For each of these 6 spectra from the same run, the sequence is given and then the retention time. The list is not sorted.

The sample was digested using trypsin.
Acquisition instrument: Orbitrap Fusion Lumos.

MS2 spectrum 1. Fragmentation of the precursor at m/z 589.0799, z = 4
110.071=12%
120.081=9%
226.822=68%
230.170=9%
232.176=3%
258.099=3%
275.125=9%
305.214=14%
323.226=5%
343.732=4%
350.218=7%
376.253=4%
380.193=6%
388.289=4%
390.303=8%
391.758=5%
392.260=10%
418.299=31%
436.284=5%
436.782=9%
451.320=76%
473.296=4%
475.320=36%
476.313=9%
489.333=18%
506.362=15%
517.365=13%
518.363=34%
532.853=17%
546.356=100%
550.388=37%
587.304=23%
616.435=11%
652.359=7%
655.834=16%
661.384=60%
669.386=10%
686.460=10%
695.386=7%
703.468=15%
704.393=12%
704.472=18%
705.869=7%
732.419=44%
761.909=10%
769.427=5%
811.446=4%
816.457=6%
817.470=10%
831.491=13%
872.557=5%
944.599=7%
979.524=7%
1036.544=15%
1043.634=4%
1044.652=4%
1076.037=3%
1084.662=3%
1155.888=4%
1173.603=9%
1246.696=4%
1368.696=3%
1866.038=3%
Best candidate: (+304.21)-LGADAVIVHHGYFW(+31.99)K(+304.21)
Conf.: 0.90
Identified fragments:
110.071=12% (immonium H)
120.081=9% (immonium F)
226.822=68% (?)
230.170=9% (?)
232.176=3% (?)
258.099=3% (?)
275.125=9% (internal HH)
305.214=14% (intact tag)
323.226=5% (?)
343.732=4% (?)
350.218=7% (internal IVH)
376.253=4% (?)
380.193=6% (?)
388.289=4% (?)
390.303=8% (a1)
391.758=5% (?)
392.260=10% (?)
418.299=31% (b1)
436.284=5% (?)
436.782=9% (?)
451.320=76% (y1)
473.296=4% (?)
475.320=36% (b2)
476.313=9% (?)
489.333=18% (?)
506.362=15% (?)
517.365=13% (?)
518.363=34% (a3)
532.853=17% (?)
546.356=100% (b3)
550.388=37% (?)
587.304=23% (y6++)
616.435=11% (?)
652.359=7% (y2-NH3)
655.834=16% (y7++)
661.384=60% (b4)
669.386=10% (y2)
686.460=10% (?)
695.386=7% (?)
703.468=15% (?)
704.393=12% (?)
704.472=18% (?)
705.869=7% (?)
732.419=44% (b5)
761.909=10% (y9++)
769.427=5% (b12++)
811.446=4% (y10++)
816.457=6% (y3)
817.470=10% (?)
831.491=13% (b6)
872.557=5% (?)
944.599=7% (?)
979.524=7% (y4)
1036.544=15% (y5)
1043.634=4% (b8)
1044.652=4% (?)
1076.037=3% (?)
1084.662=3% (?)
1155.888=4% (?)
1173.603=9% (y6)
1246.696=4% (?)
1368.696=3% (?)
1866.038=3% (?)
Recorded at 72.2 min

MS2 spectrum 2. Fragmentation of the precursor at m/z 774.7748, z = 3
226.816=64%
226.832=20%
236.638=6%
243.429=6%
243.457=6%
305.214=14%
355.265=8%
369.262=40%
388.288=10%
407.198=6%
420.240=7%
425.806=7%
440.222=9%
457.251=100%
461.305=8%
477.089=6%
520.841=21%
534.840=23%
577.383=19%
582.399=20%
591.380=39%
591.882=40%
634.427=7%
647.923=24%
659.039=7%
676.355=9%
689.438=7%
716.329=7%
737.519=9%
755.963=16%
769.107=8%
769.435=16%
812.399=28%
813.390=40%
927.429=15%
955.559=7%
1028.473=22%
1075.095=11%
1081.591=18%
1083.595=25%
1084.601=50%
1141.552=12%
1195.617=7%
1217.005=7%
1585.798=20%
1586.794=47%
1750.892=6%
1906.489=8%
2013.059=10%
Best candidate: (+304.21)-K(+304.21)PSFLITNPGSN(+0.98)QGPR
Conf.: 0.98
Identified fragments:
226.816=64% (?)
226.832=20% (?)
236.638=6% (?)
243.429=6% (?)
243.457=6% (?)
305.214=14% (intact tag)
355.265=8% (?)
369.262=40% (b1++)
388.288=10% (?)
407.198=6% (y8++)
420.240=7% (?)
425.806=7% (?)
440.222=9% (y4-NH3)
457.251=100% (y4)
461.305=8% (b3++)
477.089=6% (?)
520.841=21% (?)
534.840=23% (b4++)
577.383=19% (?)
582.399=20% (?)
591.380=39% (b5++)
591.882=40% (b5++ M+1)
634.427=7% (?)
647.923=24% (b6++)
659.039=7% (?)
676.355=9% (?)
689.438=7% (b7-H2O++)
716.329=7% (y7)
737.519=9% (b1)
755.963=16% (?)
769.107=8% (prec-NH3+++)
769.435=16% (?)
812.399=28% (?)
813.390=40% (y8)
927.429=15% (y9)
955.559=7% (?)
1028.473=22% (y10)
1075.095=11% (?)
1081.591=18% (?)
1083.595=25% (?)
1084.601=50% (?)
1141.552=12% (y11)
1195.617=7% (?)
1217.005=7% (?)
1585.798=20% (y15)
1586.794=47% (?)
1750.892=6% (?)
1906.489=8% (?)
2013.059=10% (?)
Recorded at 64.5 min

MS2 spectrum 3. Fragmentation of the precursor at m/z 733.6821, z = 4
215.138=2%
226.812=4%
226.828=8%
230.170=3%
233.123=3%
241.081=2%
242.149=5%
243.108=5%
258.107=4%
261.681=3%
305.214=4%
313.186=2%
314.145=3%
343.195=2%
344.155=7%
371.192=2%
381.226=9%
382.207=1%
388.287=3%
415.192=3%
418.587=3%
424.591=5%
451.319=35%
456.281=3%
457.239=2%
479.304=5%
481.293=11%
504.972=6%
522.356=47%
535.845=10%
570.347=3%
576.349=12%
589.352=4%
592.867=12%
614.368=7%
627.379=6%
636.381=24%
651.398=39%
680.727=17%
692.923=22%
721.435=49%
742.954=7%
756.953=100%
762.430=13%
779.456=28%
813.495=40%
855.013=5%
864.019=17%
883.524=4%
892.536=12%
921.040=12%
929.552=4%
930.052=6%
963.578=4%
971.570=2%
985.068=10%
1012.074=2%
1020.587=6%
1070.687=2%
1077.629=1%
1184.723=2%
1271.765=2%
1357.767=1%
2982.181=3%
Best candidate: (+304.21)-K(+304.21)GYINSLGALTGGQALQQ(+0.98)AK(+304.21)
Conf.: 0.99
Identified fragments:
215.138=2% (internal LT)
226.812=4% (?)
226.828=8% (?)
230.170=3% (?)
233.123=3% (?)
241.081=2% (?)
242.149=5% (internal LQ)
243.108=5% (internal GGQ)
258.107=4% (internal QQ(+0.98))
261.681=3% (y2++)
305.214=4% (intact tag)
313.186=2% (internal QAL)
314.145=3% (internal GGQA)
343.195=2% (internal GALT)
344.155=7% (internal TGGQ)
371.192=2% (internal LQQ(+0.98))
381.226=9% (?)
382.207=1% (?)
388.287=3% (?)
415.192=3% (?)
418.587=3% (?)
424.591=5% (?)
451.319=35% (y1)
456.281=3% (?)
457.239=2% (?)
479.304=5% (b3++)
481.293=11% (?)
504.972=6% (?)
522.356=47% (y2)
535.845=10% (b4++)
570.347=3% (?)
576.349=12% (?)
589.352=4% (?)
592.867=12% (b5++)
614.368=7% (?)
627.379=6% (b6-H2O++)
636.381=24% (b6++)
651.398=39% (y3)
680.727=17% (?)
692.923=22% (b7++)
721.435=49% (b8++)
742.954=7% (?)
756.953=100% (b9++)
762.430=13% (y4-NH3)
779.456=28% (y4)
813.495=40% (b10++)
855.013=5% (b11-H2O++)
864.019=17% (b11++)
883.524=4% (b12-H2O++)
892.536=12% (y5)
921.040=12% (b13++)
929.552=4% (?)
930.052=6% (?)
963.578=4% (y6)
971.570=2% (?)
985.068=10% (b14++)
1012.074=2% (b15-NH3++)
1020.587=6% (b15++)
1070.687=2% (b4)
1077.629=1% (?)
1184.723=2% (b5)
1271.765=2% (b6)
1357.767=1% (?)
2982.181=3% (?)
Recorded at 76.1 min

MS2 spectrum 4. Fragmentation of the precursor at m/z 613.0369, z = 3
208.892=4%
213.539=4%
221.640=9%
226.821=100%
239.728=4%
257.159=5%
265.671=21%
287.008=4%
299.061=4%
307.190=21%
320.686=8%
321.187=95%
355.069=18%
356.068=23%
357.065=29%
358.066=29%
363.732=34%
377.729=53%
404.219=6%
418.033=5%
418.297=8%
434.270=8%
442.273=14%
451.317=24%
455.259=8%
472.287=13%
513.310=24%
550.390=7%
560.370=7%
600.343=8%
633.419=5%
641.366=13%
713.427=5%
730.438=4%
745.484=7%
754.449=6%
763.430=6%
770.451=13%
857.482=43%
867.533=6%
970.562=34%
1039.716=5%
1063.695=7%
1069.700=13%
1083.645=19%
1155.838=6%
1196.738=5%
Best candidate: (+304.21)-HAQILISGLQPLSR
Conf.: 0.99
Identified fragments:
208.892=4% (?)
213.539=4% (?)
221.640=9% (b1++)
226.821=100% (?)
239.728=4% (?)
257.159=5% (b2++)
265.671=21% (?)
287.008=4% (?)
299.061=4% (?)
307.190=21% (?)
320.686=8% (?)
321.187=95% (b3++)
355.069=18% (?)
356.068=23% (?)
357.065=29% (?)
358.066=29% (?)
363.732=34% (?)
377.729=53% (b4++)
404.219=6% (?)
418.033=5% (?)
418.297=8% (?)
434.270=8% (b5++)
442.273=14% (b1)
451.317=24% (?)
455.259=8% (y4-NH3)
472.287=13% (y4)
513.310=24% (b2)
550.390=7% (?)
560.370=7% (?)
600.343=8% (y5)
633.419=5% (?)
641.366=13% (b3)
713.427=5% (y6)
730.438=4% (?)
745.484=7% (?)
754.449=6% (b4)
763.430=6% (?)
770.451=13% (y7)
857.482=43% (y8)
867.533=6% (b5)
970.562=34% (y9)
1039.716=5% (?)
1063.695=7% (?)
1069.700=13% (?)
1083.645=19% (y10)
1155.838=6% (?)
1196.738=5% (y11)
Recorded at 69.8 min

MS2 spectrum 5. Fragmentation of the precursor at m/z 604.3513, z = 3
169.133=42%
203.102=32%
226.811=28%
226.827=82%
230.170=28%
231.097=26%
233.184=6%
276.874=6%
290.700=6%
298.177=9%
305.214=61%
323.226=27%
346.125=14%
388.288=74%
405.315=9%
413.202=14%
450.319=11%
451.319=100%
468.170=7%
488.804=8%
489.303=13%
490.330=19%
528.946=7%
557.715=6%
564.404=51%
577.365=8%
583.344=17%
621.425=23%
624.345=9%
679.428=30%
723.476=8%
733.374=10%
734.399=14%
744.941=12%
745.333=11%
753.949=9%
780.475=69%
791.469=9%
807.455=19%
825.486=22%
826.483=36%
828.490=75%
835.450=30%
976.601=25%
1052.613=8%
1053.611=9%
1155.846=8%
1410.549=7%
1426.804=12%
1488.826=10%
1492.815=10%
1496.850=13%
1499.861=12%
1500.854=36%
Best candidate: TEDGK(+304.21)PVTDLK(+304.21)
Conf.: 0.99
Identified fragments:
169.133=42% (?)
203.102=32% (a2)
226.811=28% (?)
226.827=82% (?)
230.170=28% (?)
231.097=26% (b2)
233.184=6% (?)
276.874=6% (?)
290.700=6% (?)
298.177=9% (internal PVT)
305.214=61% (intact tag)
323.226=27% (?)
346.125=14% (b3)
388.288=74% (?)
405.315=9% (?)
413.202=14% (internal PVTD)
450.319=11% (?)
451.319=100% (y1)
468.170=7% (?)
488.804=8% (y6++)
489.303=13% (?)
490.330=19% (?)
528.946=7% (?)
557.715=6% (?)
564.404=51% (y2)
577.365=8% (?)
583.344=17% (?)
621.425=23% (?)
624.345=9% (?)
679.428=30% (y3)
723.476=8% (?)
733.374=10% (?)
734.399=14% (internal EDGK(+304.21))
744.941=12% (?)
745.333=11% (?)
753.949=9% (?)
780.475=69% (y4)
791.469=9% (?)
807.455=19% (a5)
825.486=22% (?)
826.483=36% (?)
828.490=75% (?)
835.450=30% (b5)
976.601=25% (y6)
1052.613=8% (?)
1053.611=9% (?)
1155.846=8% (?)
1410.549=7% (?)
1426.804=12% (?)
1488.826=10% (?)
1492.815=10% (?)
1496.850=13% (?)
1499.861=12% (?)
1500.854=36% (?)
Recorded at 48.5 min

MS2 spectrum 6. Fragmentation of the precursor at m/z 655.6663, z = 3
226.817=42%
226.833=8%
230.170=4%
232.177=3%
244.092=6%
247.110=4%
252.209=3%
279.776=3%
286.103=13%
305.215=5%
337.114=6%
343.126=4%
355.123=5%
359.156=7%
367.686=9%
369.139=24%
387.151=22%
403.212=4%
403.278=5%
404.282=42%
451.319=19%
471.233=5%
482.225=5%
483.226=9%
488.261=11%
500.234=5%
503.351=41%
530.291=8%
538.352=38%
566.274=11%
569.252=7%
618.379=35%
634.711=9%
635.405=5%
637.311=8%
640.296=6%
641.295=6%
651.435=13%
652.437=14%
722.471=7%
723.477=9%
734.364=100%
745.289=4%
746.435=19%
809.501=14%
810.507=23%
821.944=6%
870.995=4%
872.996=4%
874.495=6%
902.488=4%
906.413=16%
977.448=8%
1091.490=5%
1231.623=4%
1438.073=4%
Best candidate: (+304.21)-VVDQQNAGDPAYRPM
Conf.: 0.99
Identified fragments:
226.817=42% (?)
226.833=8% (?)
230.170=4% (?)
232.177=3% (?)
244.092=6% (internal DQ)
247.110=4% (y2)
252.209=3% (?)
279.776=3% (?)
286.103=13% (?)
305.215=5% (intact tag)
337.114=6% (?)
343.126=4% (?)
355.123=5% (?)
359.156=7% (?)
367.686=9% (y6++)
369.139=24% (?)
387.151=22% (?)
403.212=4% (y3)
403.278=5% (?)
404.282=42% (b1)
451.319=19% (?)
471.233=5% (?)
482.225=5% (?)
483.226=9% (?)
488.261=11% (internal PAYR)
500.234=5% (?)
503.351=41% (b2)
530.291=8% (?)
538.352=38% (?)
566.274=11% (y4)
569.252=7% (?)
618.379=35% (b3)
634.711=9% (?)
635.405=5% (?)
637.311=8% (y5)
640.296=6% (?)
641.295=6% (?)
651.435=13% (?)
652.437=14% (?)
722.471=7% (?)
723.477=9% (?)
734.364=100% (y6)
745.289=4% (?)
746.435=19% (b4)
809.501=14% (?)
810.507=23% (?)
821.944=6% (?)
870.995=4% (?)
872.996=4% (?)
874.495=6% (b5)
902.488=4% (?)
906.413=16% (y8)
977.448=8% (y9)
1091.490=5% (y10)
1231.623=4% (b9)
1438.073=4% (?)
Recorded at 52.8 min